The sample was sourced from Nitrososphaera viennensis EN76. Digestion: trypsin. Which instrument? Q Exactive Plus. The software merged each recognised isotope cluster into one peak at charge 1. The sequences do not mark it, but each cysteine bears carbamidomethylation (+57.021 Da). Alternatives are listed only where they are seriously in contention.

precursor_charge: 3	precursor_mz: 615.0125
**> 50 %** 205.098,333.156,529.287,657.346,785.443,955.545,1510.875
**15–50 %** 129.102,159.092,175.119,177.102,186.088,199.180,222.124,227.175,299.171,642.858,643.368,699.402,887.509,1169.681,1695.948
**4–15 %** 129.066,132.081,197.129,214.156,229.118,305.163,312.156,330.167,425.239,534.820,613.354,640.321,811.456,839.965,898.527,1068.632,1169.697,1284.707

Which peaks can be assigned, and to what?
175.119 y1, 529.287 y4, 657.346 y5, 785.443 y6, 898.527 y7, 955.545 y8, 1068.632 y9, 534.820 y9²⁺, 1169.681 y10, 1284.707 y11, 642.858 y11²⁺, 699.402 y12²⁺, 1510.875 y13, 1695.948 y15, 205.098 b2, 333.156 b3, 640.321 y5-NH3, 811.456 y14-NH3²⁺, 839.965 y15-NH3²⁺, 177.102 a2, 305.163 a3, 186.088 int. GQ, 199.180 int. LL-CO, 227.175 int. LL, 229.118 int. LD, 299.171 int. GQL, 312.156 int. LDT-H2O, 330.167 int. LDT, 159.092 imm(W)

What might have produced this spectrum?
  FGQLLDTLGIKQPAWR (99%)

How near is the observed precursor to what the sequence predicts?
The m/z should be 615.0123 in theory, so the error is +0.3 ppm.

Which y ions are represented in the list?
y1, y4, y5, y6, y7, y8, y9, y10, y11, y12, y13 and y15.

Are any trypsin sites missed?
Cleavage was missed after K11, for a total of 1.